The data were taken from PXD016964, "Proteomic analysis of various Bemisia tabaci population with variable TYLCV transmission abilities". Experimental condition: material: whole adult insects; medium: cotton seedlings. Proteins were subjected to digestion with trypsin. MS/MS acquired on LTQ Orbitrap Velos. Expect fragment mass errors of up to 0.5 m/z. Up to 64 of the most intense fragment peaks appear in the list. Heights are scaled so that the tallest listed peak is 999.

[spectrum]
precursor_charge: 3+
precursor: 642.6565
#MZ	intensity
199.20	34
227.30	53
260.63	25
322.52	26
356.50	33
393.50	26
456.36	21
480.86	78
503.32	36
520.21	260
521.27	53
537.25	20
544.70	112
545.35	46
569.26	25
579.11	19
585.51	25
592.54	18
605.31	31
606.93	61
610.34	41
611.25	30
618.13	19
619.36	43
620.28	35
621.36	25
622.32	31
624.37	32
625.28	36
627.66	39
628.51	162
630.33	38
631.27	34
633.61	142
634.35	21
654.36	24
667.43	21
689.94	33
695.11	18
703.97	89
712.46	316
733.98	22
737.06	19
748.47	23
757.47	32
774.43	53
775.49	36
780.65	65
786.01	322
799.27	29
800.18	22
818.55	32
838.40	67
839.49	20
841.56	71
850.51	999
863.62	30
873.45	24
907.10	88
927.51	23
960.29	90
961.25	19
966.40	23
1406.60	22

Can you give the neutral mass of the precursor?
1924.948 Da, the result of (m/z minus 1.00728) times 3.

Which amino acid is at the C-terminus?
Residue: arginine (R).

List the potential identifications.
ILEFFGMKPDEVPTM(+15.99)R
Estimated confidence: 99%

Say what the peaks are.
199.20 = a(2), 227.30 = b(2), 260.63 = y(4) 2+, 480.86 = y(8) 2+, 503.32 = b(4), 520.21 = y(4), 521.27 = y(4) iso1, 544.70 = y(9) 2+, 610.34 = y(10) 2+, 619.36 = y(5), 622.32 = a(5), 654.36 = b(11) 2+, 703.97 = b(12) 2+, 712.46 = y(12) 2+, 748.47 = y(6), 786.01 = y(13) 2+, 838.40 = b(7), 839.49 = b(7) iso1, 850.51 = y(14) 2+, 907.10 = y(15) 2+, 960.29 = y(8), 961.25 = y(8) iso1, 966.40 = b(8)

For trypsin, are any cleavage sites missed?
No missed sites.